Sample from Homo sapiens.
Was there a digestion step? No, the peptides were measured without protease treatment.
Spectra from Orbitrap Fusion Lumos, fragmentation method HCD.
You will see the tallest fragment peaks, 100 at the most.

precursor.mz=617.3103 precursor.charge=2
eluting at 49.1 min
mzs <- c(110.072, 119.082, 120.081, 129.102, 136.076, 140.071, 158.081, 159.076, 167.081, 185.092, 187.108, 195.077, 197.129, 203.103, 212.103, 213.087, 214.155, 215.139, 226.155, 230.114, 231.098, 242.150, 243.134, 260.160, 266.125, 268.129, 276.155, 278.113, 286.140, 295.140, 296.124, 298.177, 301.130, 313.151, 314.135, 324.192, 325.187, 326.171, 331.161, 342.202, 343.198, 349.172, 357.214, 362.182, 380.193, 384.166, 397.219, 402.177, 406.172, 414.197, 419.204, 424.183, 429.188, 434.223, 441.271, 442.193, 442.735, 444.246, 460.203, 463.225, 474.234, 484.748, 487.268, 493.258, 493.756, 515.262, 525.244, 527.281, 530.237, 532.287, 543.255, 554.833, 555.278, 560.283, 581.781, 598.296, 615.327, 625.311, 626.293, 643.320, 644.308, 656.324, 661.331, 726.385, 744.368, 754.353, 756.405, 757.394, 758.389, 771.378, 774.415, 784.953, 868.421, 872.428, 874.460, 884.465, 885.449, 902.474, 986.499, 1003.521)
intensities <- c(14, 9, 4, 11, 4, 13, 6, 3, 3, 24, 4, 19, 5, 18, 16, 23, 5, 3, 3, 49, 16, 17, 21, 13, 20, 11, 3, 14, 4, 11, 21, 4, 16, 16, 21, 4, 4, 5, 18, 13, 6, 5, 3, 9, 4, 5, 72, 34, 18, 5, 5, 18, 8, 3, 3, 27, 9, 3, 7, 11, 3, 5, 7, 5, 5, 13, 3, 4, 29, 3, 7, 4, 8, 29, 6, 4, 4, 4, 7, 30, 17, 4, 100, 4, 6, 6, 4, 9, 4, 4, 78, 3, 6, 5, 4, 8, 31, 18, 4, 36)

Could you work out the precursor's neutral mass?
1232.606 Da, obtained as 2 × (m/z − 1.00728).

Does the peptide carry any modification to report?
None to report.

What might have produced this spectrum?
ETTQITYHQL
Probability: 0.99

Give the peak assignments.
110.072,immonium H
136.076,immonium Y
197.129,internal IT-H2O
203.103,a2
212.103,internal TQ-H2O
213.087,b2-H2O
215.139,internal IT
230.114,internal TQ
231.098,b2
242.150,y2-H2O
243.134,y2-NH3
260.160,y2
266.125,internal HQ
301.130,internal YH
313.151,internal TTQ-H2O
314.135,b3-H2O
325.187,internal TQI-H2O
331.161,internal TTQ
343.198,internal TQI
380.193,y3-NH3
384.166,internal TYH-H2O
397.219,y3
402.177,internal TYH
429.188,internal YHQ
442.193,b4-H2O
442.735,y7-H2O(2+)
444.246,internal TTQI
460.203,b4
493.258,y8-H2O(2+)
493.756,y8-NH3(2+)
515.262,internal ITYH
530.237,internal TYHQ
543.255,y4-NH3
555.278,b5-H2O
560.283,y4
643.320,y5-H2O
644.308,y5-NH3
656.324,b6-H2O
661.331,y5
756.405,y6-H2O
757.394,y6-NH3
774.415,y6
884.465,y7-H2O
885.449,y7-NH3
902.474,y7
986.499,y8-NH3
1003.521,y8

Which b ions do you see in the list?
b2 and b4.

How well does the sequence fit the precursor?
That is an error of +1.9 ppm, since the calculated m/z is 617.3091.